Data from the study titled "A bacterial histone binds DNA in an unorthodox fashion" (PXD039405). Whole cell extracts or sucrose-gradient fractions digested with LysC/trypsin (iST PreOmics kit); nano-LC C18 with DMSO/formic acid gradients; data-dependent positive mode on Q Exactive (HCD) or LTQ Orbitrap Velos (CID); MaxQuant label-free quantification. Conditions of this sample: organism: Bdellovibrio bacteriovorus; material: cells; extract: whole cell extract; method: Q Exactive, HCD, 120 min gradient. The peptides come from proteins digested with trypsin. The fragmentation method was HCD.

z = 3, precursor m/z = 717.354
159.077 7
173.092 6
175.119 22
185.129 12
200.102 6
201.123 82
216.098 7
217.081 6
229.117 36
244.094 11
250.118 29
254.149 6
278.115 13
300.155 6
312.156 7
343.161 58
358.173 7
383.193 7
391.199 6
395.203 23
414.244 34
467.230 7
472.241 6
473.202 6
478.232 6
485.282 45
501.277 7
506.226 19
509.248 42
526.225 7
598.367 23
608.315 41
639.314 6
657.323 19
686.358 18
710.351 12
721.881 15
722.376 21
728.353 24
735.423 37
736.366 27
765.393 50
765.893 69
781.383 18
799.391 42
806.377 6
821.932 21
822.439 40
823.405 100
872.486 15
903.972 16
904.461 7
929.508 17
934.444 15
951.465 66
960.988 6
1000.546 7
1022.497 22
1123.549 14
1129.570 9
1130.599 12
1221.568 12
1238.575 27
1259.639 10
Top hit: TGAQDALAAIDTAQSQVNGYR (confidence 99%)
Mods: none; Elemental formula: C89H144N28O34; Bonds covered: 16 of 20
Assigned peaks: 823.405 is y7, 201.123 is internal ID-CO, 951.465 is y8, 799.391 is b9, 509.248 is y4, 608.315 is y5, 229.117 is internal ID, 1238.575 is y11, 736.366 is y6, 728.353 is b8, 395.203 is y3, 175.119 is y1, 1022.497 is y9, 657.323 is b7, 781.383 is b9-H2O, 934.444 is y8-NH3, 1123.549 is y10, 185.129 is internal AL, 710.351 is b8-H2O, 244.094 is internal QD, 159.077 is b2, 216.098 is internal QS, 467.230 is y8-H2O++, 526.225 is b6-H2O, 358.173 is b4, 300.155 is internal DAL, 173.092 is internal TA, 200.102 is internal AQ, 473.202 is b5, 217.081 is internal DT, 639.314 is b7-H2O, 806.377 is y7-NH3